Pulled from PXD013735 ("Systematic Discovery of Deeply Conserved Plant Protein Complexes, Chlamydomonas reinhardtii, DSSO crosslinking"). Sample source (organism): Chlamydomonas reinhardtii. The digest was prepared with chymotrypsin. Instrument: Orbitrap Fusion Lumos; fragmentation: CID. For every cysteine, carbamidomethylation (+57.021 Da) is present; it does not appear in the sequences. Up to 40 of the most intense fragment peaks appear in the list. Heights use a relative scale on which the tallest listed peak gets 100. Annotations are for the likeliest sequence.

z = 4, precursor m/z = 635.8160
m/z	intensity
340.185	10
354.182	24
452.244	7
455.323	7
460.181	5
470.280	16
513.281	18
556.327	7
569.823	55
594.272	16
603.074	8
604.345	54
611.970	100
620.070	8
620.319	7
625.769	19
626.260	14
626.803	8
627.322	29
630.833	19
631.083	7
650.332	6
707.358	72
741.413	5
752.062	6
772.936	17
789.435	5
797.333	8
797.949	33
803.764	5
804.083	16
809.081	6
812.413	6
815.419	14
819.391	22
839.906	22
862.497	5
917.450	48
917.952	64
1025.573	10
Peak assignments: 815.419: y7 | 819.391: y14++ | 917.450: y16++ +PV | 611.970: y16+++ | 594.272: b5 | 707.358: b6 +I | 354.182: b6++ | 452.244: b8++ +PV | 917.952: y16++ isotope
Potential peptides:
1. NGREHIPVFVSDQM(ox)VGHRLGEF [possible, 60%]